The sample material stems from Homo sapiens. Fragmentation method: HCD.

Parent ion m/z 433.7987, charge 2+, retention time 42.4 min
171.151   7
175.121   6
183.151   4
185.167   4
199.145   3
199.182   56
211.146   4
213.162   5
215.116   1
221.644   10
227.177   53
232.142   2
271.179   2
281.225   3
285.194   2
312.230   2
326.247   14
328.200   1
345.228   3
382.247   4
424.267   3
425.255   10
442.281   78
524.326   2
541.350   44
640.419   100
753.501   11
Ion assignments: 171.15 (VV-CO internal) | 175.12 (y1) | 183.15 (PL-CO internal) | 185.17 (LV-CO internal) | 199.15 (VV internal) | 199.18 (a2) | 211.15 (PL internal) | 213.16 (LV internal) | 215.12 (y2-NH3) | 221.64 (y4^2) | 227.18 (b2) | 232.14 (y2) | 271.18 (y5^2) | 312.23 (LVV internal) | 326.25 (b3) | 328.20 (y3-NH3) | 345.23 (y3) | 424.27 (y4-H2O) | 425.26 (y4-NH3) | 442.28 (y4) | 524.33 (y5-NH3) | 541.35 (y5) | 640.42 (y6) | 753.50 (y7)
ID: LLVVPLGR, near certain
Molecular formula: C41H75N11O9
Intensity explained: 98%
Bonds covered: 7 of 7
From protein: GTPase IMAP family member 4 (GIMAP4, Q9NUV9)
Position in protein: 118-125
Residues the ladder does not order: none